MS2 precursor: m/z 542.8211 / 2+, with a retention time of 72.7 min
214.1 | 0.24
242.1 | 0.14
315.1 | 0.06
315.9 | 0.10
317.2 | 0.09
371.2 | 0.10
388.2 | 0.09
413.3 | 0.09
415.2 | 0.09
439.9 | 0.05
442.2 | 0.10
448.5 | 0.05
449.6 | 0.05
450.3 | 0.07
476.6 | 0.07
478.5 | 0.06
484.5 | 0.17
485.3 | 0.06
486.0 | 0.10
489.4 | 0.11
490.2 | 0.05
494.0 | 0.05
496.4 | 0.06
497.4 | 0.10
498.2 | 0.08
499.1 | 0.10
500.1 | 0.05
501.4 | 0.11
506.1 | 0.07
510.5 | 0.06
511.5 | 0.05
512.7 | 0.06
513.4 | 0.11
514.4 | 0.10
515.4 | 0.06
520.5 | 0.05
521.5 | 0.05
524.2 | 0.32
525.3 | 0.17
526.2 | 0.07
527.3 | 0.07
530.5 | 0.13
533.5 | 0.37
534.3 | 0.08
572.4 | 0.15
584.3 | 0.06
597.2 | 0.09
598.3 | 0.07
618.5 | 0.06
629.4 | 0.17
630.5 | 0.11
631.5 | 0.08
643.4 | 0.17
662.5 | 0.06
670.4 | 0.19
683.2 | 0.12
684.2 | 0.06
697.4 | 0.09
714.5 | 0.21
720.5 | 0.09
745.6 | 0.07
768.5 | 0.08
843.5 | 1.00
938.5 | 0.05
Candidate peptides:
* [Carbamidomethyl]-AIEAAAIAGIK [80%]
Measured neutral mass: 1083.628 Da
Annotated peaks: 317.2 = y3+, 371.2 = b3+, 388.2 = y4+, 442.2 = b4+, 501.4 = y5+, 513.4 = b5+, 533.5 = precursor-H2O++, 572.4 = y6+, 584.3 = b6+, 643.4 = y7+, 697.4 = b7+, 714.5 = y8+, 768.5 = b8+, 843.5 = y9+, 938.5 = b10+

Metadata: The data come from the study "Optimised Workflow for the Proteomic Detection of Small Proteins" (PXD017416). Sample organism: Bacillus subtilis subsp. subtilis str. 168. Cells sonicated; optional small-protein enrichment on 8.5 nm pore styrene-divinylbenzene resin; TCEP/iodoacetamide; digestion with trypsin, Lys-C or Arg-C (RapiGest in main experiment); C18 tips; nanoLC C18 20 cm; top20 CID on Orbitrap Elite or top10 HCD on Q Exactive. The sample: strain: 168 trp+; material: cells; extract: trypsin digest; method: LTQ Orbitrap Elite, CID. Digestion protease: trypsin. The data were collected using CID fragmentation. The fragment scans are low resolution (about ±0.5 m/z).